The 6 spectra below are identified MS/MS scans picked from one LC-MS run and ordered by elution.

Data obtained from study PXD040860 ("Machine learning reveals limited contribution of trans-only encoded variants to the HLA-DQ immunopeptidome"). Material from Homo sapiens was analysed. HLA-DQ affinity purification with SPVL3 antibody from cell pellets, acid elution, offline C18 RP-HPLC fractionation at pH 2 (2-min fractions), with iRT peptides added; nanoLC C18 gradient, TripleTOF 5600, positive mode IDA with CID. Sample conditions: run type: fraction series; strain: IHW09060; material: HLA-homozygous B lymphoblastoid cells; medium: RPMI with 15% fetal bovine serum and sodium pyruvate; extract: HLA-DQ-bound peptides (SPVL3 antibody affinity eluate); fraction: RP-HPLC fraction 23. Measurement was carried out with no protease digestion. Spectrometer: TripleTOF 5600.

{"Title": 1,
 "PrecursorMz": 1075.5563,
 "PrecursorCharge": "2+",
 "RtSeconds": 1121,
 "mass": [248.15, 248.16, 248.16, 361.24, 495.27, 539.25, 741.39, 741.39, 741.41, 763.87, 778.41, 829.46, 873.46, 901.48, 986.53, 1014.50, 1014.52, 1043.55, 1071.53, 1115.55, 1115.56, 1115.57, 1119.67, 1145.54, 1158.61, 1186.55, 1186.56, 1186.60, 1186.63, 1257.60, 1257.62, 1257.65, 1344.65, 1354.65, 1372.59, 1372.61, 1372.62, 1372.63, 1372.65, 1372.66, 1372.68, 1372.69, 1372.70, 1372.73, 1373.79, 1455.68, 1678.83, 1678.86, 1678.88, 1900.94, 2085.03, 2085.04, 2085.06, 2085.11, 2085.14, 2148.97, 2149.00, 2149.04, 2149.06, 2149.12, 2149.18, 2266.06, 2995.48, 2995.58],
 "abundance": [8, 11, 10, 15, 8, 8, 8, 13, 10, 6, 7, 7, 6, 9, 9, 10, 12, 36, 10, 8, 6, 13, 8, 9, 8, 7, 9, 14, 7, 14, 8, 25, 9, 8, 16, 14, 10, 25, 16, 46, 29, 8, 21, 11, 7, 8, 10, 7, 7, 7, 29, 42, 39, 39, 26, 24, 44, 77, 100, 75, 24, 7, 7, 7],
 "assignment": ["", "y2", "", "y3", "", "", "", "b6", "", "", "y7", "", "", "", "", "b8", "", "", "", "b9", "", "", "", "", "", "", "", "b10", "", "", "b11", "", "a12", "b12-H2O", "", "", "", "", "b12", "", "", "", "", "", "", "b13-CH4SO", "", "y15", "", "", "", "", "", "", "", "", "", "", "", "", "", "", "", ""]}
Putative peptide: LNEDLRSWTAADM[+15.9949]AAQITK
Reliability: fairly confident
Mods: oxidation on M13 | Calculated mass: 2149.0474 Da | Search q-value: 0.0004

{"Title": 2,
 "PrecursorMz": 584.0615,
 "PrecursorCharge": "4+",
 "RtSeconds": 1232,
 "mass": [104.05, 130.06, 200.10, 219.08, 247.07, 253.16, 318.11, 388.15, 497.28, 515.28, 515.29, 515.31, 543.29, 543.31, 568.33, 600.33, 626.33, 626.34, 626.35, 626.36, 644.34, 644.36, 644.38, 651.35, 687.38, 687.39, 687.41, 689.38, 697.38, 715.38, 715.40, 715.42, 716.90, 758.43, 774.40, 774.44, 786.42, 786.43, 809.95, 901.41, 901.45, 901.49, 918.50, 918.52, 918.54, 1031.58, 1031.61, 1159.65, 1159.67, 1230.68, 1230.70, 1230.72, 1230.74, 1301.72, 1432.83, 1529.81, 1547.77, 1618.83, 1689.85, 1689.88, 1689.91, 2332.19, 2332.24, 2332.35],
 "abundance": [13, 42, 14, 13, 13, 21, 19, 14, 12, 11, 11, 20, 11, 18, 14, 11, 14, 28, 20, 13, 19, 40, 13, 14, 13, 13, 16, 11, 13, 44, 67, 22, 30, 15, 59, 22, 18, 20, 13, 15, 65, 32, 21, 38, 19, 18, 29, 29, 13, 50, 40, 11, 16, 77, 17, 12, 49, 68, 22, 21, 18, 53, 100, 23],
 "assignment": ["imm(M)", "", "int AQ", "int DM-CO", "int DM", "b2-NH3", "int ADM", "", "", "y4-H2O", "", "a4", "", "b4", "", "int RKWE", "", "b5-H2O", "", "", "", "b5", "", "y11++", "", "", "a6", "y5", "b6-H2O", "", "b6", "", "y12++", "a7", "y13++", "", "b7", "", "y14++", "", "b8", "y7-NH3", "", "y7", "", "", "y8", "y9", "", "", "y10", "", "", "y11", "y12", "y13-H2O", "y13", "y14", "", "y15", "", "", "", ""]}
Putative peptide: LRSWTAADMAAQITKRKWEA
Reliability: confident
Mods: none | Calculated mass: 2332.2110 Da | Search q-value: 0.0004

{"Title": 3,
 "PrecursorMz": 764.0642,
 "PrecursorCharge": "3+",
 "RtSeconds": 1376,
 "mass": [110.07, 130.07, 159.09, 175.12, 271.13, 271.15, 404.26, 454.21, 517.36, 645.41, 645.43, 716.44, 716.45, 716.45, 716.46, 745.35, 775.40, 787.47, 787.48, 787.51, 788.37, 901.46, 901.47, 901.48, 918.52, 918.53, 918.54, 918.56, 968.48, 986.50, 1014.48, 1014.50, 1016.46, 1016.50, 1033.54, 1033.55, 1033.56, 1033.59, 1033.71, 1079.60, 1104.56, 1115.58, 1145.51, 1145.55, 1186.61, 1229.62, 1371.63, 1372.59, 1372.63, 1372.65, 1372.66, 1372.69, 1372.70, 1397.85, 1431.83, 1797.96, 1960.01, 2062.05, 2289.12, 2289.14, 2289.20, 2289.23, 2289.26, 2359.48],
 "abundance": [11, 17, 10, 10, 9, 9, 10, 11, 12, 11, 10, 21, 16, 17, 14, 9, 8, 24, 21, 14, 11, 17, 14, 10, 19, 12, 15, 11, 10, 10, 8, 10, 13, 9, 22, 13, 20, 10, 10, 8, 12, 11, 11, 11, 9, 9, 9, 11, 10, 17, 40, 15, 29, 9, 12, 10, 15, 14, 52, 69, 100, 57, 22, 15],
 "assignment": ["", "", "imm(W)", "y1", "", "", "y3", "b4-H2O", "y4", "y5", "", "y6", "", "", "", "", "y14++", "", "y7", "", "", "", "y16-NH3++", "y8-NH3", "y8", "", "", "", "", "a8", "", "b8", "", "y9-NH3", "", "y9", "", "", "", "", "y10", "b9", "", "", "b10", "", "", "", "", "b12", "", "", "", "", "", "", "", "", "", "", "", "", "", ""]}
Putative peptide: LNEDLRSWTAADMAAQITKR
Reliability: confident
Mods: none | Calculated mass: 2289.1536 Da | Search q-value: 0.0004

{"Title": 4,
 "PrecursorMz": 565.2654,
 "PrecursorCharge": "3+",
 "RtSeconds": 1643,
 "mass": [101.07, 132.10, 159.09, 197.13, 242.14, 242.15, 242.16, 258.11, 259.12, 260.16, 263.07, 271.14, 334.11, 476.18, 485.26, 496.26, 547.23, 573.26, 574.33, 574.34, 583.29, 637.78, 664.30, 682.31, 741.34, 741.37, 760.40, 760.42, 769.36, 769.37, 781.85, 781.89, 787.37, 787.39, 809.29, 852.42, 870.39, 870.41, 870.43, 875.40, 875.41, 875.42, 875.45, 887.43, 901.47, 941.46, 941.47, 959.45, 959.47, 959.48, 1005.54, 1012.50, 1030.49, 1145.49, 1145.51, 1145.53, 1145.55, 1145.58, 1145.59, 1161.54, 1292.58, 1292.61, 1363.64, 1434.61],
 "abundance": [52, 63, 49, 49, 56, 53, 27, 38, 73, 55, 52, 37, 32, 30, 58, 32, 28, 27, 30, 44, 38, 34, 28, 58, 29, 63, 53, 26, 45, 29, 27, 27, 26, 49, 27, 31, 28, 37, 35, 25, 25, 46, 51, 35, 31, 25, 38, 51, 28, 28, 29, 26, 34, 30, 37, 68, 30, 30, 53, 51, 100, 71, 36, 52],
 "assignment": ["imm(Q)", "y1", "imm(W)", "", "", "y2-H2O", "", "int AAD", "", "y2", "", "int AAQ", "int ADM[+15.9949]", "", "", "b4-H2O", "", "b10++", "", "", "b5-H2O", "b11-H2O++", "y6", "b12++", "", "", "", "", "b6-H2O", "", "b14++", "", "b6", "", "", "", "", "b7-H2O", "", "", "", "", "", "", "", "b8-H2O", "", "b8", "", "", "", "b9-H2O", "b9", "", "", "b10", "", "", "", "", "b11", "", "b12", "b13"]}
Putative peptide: EDLRSWTAADM[+15.9949]AAQI
Reliability: confident
Mods: oxidation on M11 | Calculated mass: 1692.7777 Da | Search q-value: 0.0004

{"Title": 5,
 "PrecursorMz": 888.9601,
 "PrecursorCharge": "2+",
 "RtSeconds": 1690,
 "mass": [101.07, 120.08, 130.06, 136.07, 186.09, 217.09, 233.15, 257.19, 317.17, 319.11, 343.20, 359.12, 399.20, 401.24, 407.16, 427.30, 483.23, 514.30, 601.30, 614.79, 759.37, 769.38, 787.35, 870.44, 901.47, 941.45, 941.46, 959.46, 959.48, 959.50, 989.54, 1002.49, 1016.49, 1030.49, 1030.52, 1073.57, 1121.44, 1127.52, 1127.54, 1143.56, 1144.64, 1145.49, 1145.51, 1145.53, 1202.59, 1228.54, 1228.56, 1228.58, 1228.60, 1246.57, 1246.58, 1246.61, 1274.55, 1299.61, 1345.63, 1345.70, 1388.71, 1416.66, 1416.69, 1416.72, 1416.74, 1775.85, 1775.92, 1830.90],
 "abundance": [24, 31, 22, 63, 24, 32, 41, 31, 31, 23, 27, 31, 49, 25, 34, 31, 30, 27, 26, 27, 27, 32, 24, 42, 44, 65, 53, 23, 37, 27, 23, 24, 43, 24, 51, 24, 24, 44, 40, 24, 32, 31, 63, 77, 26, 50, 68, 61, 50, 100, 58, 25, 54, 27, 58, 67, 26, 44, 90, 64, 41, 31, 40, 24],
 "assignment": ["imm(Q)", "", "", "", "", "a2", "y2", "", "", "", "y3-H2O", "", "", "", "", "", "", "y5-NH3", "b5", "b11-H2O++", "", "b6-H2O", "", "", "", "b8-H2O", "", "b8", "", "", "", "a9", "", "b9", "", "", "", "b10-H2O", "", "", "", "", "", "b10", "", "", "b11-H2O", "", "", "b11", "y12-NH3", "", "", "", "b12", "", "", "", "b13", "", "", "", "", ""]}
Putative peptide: EDLRSWTAADTVAQIT
Reliability: confident
Mods: none | Calculated mass: 1775.8690 Da | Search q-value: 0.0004

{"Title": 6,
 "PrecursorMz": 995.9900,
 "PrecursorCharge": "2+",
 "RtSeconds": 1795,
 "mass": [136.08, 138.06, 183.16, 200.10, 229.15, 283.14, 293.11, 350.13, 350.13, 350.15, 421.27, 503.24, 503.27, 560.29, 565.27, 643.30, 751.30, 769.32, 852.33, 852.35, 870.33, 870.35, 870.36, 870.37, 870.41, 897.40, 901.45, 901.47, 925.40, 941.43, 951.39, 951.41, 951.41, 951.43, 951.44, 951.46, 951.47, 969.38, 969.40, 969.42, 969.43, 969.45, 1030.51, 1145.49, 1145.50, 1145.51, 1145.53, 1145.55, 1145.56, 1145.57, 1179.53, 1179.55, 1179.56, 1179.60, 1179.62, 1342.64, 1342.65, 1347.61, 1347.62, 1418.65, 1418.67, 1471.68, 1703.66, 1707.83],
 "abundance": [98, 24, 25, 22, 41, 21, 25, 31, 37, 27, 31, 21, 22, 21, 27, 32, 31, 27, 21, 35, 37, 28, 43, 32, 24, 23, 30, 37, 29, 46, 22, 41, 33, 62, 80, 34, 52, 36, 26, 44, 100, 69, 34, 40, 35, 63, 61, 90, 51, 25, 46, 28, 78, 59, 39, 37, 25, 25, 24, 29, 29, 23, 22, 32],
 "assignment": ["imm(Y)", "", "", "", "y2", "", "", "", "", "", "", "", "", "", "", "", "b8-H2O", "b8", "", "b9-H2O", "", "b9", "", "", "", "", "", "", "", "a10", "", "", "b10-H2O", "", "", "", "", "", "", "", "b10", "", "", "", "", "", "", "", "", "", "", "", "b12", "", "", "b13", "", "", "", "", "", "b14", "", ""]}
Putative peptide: DSGDGVTHTVPIYEGYALP
Reliability: fairly confident
Mods: none | Calculated mass: 1989.9320 Da | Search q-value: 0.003